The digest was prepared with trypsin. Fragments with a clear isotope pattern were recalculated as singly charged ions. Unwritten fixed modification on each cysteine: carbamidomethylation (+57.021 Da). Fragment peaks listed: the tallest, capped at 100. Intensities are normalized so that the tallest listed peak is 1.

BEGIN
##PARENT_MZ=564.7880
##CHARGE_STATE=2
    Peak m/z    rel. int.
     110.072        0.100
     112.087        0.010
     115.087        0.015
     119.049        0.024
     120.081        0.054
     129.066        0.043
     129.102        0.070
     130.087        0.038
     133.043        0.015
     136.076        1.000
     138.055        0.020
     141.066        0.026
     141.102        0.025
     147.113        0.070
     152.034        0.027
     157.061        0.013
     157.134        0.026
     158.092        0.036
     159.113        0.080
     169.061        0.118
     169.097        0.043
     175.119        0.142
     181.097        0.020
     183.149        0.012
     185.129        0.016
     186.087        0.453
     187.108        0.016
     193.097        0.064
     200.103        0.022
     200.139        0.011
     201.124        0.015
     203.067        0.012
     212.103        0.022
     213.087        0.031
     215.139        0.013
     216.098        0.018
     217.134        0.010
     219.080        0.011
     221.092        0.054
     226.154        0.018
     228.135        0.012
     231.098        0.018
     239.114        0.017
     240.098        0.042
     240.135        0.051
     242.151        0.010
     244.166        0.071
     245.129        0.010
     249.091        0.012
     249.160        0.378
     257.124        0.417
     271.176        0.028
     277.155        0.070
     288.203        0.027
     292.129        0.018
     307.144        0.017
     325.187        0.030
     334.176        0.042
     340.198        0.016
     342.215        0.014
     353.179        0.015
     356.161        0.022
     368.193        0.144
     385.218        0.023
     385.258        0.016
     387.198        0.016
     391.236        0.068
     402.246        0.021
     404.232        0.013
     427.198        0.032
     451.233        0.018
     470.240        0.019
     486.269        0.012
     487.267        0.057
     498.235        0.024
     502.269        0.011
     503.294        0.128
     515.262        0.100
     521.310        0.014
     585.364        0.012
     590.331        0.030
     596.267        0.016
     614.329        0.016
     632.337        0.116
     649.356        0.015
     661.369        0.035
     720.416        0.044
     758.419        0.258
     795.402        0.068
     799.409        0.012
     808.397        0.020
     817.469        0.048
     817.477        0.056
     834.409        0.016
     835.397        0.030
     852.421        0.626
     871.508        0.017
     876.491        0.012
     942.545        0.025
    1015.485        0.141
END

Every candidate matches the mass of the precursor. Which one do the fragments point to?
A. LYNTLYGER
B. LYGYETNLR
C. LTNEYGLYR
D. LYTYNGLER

B, that is, LYGYETNLR.

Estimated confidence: confident
Peaks accounted for: 112.087 (Imm-R-NH3), 136.076 (Imm-Y), 158.092 (y1-NH3), 175.119 (y1), 193.097 (int(YG-CO)), 200.139 (int(NL-CO)), 213.087 (int(ET-H2O)), 216.098 (int(TN)), 221.092 (int(YG)), 228.135 (int(NL)), 231.098 (int(ET)), 249.160 (a2), 271.176 (y2-NH3), 277.155 (b2), 288.203 (y2), 334.176 (b3), 385.218 (y3-NH3), 402.246 (y3), 486.269 (y4-NH3), 503.294 (y4), 614.329 (y5-H2O), 632.337 (y5), 795.402 (y6), 834.409 (y7-H2O), 835.397 (y7-NH3), 852.421 (y7), 1015.485 (y8)